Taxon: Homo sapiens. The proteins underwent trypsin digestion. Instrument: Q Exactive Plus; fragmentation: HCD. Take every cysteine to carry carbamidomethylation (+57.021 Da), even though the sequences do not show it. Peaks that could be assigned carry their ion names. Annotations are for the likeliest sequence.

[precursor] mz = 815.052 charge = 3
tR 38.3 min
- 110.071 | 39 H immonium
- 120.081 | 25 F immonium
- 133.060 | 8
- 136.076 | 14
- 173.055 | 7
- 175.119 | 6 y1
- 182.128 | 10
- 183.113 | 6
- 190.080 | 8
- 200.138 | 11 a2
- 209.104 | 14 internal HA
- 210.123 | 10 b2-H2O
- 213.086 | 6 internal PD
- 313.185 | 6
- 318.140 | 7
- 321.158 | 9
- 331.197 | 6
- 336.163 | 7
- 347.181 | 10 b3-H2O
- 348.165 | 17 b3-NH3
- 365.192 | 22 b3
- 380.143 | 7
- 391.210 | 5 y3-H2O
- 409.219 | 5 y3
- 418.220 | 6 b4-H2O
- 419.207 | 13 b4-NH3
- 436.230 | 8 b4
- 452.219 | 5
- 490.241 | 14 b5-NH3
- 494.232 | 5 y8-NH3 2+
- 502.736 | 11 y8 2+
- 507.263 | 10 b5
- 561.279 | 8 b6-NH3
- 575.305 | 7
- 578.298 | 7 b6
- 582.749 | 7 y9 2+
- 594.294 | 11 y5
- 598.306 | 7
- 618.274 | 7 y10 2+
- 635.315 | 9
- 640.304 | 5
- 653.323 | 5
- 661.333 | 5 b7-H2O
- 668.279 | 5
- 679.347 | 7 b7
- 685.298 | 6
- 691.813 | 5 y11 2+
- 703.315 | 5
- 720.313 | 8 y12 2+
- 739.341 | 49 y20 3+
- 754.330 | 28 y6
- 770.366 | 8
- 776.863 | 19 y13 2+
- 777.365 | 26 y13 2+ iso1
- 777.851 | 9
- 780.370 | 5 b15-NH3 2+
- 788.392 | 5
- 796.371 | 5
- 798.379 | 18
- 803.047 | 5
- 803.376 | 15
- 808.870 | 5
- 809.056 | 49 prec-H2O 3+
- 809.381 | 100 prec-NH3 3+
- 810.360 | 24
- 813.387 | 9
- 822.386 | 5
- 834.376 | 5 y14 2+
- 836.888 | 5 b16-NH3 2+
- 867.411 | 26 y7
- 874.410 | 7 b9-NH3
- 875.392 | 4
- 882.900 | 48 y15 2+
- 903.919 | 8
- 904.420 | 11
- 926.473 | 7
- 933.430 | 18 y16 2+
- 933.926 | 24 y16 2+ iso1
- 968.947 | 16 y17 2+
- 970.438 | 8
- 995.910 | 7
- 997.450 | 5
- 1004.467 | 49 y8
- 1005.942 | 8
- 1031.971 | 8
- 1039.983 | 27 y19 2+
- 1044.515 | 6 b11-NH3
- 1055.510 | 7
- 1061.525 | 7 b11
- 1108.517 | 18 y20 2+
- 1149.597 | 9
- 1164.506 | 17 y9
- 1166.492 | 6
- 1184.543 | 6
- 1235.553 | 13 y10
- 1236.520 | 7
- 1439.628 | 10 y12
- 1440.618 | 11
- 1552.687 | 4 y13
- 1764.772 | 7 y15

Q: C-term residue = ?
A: Arginine, R.

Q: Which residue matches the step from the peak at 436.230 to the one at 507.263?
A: They sit 71.033 apart, and that matches alanine (A) (residue mass 71.037).

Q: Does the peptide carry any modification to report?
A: No reportable modification.

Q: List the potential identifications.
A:
1) QVHAAATPDLGFACHLCGQSFR [0.99]